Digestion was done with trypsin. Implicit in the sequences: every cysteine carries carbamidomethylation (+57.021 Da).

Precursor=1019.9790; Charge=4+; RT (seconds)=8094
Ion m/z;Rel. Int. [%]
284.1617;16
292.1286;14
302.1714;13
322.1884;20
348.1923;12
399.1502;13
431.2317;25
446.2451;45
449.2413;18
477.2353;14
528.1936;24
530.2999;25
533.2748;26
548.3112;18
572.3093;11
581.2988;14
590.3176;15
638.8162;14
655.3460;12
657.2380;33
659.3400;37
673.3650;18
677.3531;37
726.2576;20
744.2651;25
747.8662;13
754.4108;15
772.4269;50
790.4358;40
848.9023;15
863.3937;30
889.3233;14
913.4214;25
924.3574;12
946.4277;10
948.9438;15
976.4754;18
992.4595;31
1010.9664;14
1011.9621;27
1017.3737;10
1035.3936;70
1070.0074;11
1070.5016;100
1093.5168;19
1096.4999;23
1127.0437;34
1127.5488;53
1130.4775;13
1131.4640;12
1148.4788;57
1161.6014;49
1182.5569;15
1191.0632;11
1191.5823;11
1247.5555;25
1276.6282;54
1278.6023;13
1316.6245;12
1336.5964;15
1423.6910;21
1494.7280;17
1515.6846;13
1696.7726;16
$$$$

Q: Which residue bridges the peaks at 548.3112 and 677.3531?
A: Difference 129.0419, in line with glutamate (E) (residue mass 129.0426).

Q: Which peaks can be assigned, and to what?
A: 446.2451 [y4], 533.2748 [y5 +S], 863.3937 [y8 +SNE], 976.4754 [y9 +I], 1161.6014 [y11 +GK], 581.2988 [y11^2], 1276.6282 [y12 +N(deam)], 638.8162 [y12^2], 1423.6910 [y13 +F], 1494.7280 [y14 +A], 747.8662 [y14^2], 848.9023 [y16^2 +SD], 913.4214 [y17^2 +E], 948.9438 [y18^2 +A], 992.4595 [y19^2 +S], 1070.5016 [y21^2 +VG], 1127.0437 [y22^2 +I], 1191.0632 [y23^2 +Q], 1096.4999 [y31^3], 302.1714 [b3 +TVT], 449.2413 [b4 +F], 548.3112 [b5 +V], 677.3531 [b6 +E], 790.4358 [b7 +L], 1696.7726 [b15], 1011.9621 [y20-18^2], 1182.5569 [y23-17^2], 284.1617 [b3-18], 431.2317 [b4-18], 530.2999 [b5-18], 659.3400 [b6-18], 772.4269 [b7-18], 1515.6846 [b14-18], 292.1286 [internal YQ], 348.1923 [internal VTF], 399.1502 [internal PGDE], 477.2353 [internal TFVE], 528.1936 [internal PGDEE], 657.2380 [internal PGDEEE], 1127.5488 [y22^2 isotope]

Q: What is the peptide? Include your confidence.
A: TVTFVELPGDEEESYQIVGSAESDAFN(deam)GKISNESPMAK
Chance of being right: 0.99
Could also be: none